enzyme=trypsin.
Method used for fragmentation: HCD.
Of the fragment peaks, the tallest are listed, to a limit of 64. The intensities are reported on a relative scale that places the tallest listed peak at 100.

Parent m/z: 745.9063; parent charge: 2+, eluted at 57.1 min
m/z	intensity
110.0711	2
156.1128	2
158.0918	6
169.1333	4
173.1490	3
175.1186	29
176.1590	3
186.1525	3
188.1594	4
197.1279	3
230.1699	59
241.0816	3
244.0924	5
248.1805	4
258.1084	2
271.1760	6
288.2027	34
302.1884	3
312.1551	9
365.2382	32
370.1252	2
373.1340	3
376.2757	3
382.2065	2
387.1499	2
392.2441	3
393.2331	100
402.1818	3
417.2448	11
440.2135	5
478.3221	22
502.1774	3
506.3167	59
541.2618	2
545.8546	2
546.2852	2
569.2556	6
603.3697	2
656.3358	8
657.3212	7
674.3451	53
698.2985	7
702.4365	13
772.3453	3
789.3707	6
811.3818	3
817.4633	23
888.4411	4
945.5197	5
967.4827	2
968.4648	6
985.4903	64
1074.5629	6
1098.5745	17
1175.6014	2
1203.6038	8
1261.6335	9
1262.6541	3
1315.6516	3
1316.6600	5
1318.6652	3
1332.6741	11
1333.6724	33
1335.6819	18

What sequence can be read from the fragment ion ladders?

The uncharged mass of the precursor at m/z 745.9063 (2+) is 1489.798 Da.

y fragments, read from the C-terminus, starting with one water and one proton (19.018):
y1 175.1186: +156.1008 = R
y2 288.2027: +113.0841 = L/I
y3 417.2448: +129.0421 = E
y4 546.2852: +129.0404 = E
y5 674.3451: +128.0599 = Q
y6 789.3707: +115.0256 = D
y7 888.4411: +99.0704 = V
y8 985.4903: +97.0492 = P
y9 1098.5745: +113.0842 = L/I
Between the last y ion and the whole peptide (MH+): 392.23 = Y with the terminal +229.16

The b series is read from the N-terminus and starts from a proton (1.007):
b1 393.2331: +392.2258 = Y with the terminal +229.16
b2 506.3167: +113.0836 = L/I
b3 603.3697: +97.0530 = P
b4 702.4365: +99.0668 = V
b5 817.4633: +115.0268 = D
b6 945.5197: +128.0564 = Q
b7 1074.5629: +129.0432 = E
b8 1203.6038: +129.0409 = E
From the last b ion to the whole peptide (MH+, less water): 269.19 = possibly L/I + R (order not shown)

With a calculated mass of 1489.798 Da, [TMT6plex]-YIPVDQEELR is the matched peptide. The ladders do not distinguish L from I.

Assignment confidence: 0.99
Ion assignments:
y1-NH3: 158.0918
internal-PV-CO: 169.1333
y1: 175.1186
internal-PV: 197.1279
intact tag: 230.1699
internal-DQ: 244.0924
internal-QE: 258.1084
y2-NH3: 271.1760
y2: 288.2027
internal-PVD: 312.1551
a1: 365.2382
internal-DQE: 373.1340
internal-QEE: 387.1499
b1: 393.2331
y3: 417.2448
internal-PVDQ: 440.2135
a2: 478.3221
internal-DQEE: 502.1774
b2: 506.3167
y4: 546.2852
internal-PVDQE: 569.2556
b3: 603.3697
y5-H2O: 656.3358
y5-NH3: 657.3212
y5: 674.3451
internal-PVDQEE: 698.2985
b4: 702.4365
y6-NH3: 772.3453
y6: 789.3707
b5: 817.4633
y7: 888.4411
b6: 945.5197
y8-H2O: 967.4827
y8-NH3: 968.4648
y8: 985.4903
b7: 1074.5629
y9: 1098.5745
b8: 1203.6038